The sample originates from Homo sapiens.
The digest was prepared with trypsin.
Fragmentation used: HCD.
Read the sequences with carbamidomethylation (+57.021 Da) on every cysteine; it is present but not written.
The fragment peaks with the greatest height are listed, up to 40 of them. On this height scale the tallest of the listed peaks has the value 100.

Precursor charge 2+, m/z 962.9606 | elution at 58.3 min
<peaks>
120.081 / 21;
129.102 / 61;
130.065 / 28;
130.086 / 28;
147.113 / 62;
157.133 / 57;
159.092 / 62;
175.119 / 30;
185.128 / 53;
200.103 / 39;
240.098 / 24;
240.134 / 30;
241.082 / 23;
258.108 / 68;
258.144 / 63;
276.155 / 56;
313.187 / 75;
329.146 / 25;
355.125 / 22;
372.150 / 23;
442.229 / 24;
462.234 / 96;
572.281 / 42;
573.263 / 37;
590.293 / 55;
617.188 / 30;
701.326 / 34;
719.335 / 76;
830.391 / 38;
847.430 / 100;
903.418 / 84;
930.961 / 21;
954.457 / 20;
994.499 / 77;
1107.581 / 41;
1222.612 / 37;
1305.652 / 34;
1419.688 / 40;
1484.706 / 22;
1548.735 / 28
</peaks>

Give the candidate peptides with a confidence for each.
LAQENM[+15.9949]DLFKEQWEK
Estimated probability: 0.99

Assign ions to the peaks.
F immonium 120.081; y1-18 129.102; y1-17 130.086; y1 147.113; a2 157.133; W immonium 159.092; b2 185.128; int(AQ) 200.103; int(QE-18) 240.098; int(QE) 258.108; y2-18 258.144; y2 276.155; b3 313.187; int(AQE) 329.146; int(QEN) 372.150; b4 442.229; y3 462.234; y4-18 572.281; y4-17 573.263; y4 590.293; y5-18 701.326; y5 719.335; y6 847.430; prec-64^2 930.961; y7 994.499; y8 1107.581; y9 1222.612; y10-64 1305.652; y11-64 1419.688; y12-64 1548.735

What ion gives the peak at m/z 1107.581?
The ion y8 accounts for m/z 1107.581: the last 8 residues (LFKEQWEK), charge 1+.

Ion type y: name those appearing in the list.
y1, y2, y3, y4, y5, y6, y7, y8 and y9.

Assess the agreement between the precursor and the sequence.
Referenced to the computed m/z of 962.9591, the error is +1.5 ppm.